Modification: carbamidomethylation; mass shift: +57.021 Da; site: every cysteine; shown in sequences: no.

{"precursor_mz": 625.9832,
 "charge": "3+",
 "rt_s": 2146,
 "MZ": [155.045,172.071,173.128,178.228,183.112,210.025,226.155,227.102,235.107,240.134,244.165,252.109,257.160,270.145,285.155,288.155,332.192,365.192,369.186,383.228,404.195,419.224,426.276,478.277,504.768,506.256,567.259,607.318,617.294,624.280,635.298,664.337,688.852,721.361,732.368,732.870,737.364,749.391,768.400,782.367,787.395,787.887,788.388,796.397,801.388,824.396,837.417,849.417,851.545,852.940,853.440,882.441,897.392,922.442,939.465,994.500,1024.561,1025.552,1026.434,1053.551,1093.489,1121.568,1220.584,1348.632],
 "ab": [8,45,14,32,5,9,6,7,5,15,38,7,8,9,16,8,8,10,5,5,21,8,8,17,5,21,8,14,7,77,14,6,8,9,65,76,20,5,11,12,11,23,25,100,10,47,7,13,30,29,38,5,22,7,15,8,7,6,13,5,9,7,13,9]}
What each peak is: {"244.165": "y2", "404.195": "y3", "567.259": "y4", "624.280": "y5", "737.364": "y6", "369.186": "y6^2", "824.396": "y7", "994.500": "y9", "688.852": "y12^2", "732.368": "y13^2", "796.397": "y14^2", "852.940": "y15^2", "172.071": "b2", "285.155": "b3", "882.441": "b8", "939.465": "b9", "226.155": "y2-H2O", "787.395": "y14-H2O^2", "787.887": "y14-NH3^2", "155.045": "b2-NH3", "922.442": "b9-NH3", "1121.568": "b11-H2O", "257.160": "a3", "227.102": "internal-PE", "732.870": "y13^2 isotope", "788.388": "y14-NH3^2 isotope", "853.440": "y15^2 isotope"}
Hits:
* GNIQSRPEGISLGYCPK	confident
Theoretical neutral mass: 1874.9309 Da; Error: -1.7 ppm; Matched intensity: 64%; Bond coverage: 12 of 16; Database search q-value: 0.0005; Neutral mass: 1874.928 Da

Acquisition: Sample origin: Magallana hongkongensis. Larval shell proteins resuspended in 8 M urea, reduced with TCEP, alkylated with iodoacetamide, quenched with DTT, trypsin digested, C18 desalted; nanoLC (Ultimate 3000) with Orbitrap Fusion Lumos MS/MS. Recorded for this sample: material: larval shell; time: larva. Peptides were produced with trypsin as the protease. Fragment spectra were generated by HCD and measured on Orbitrap Fusion Lumos.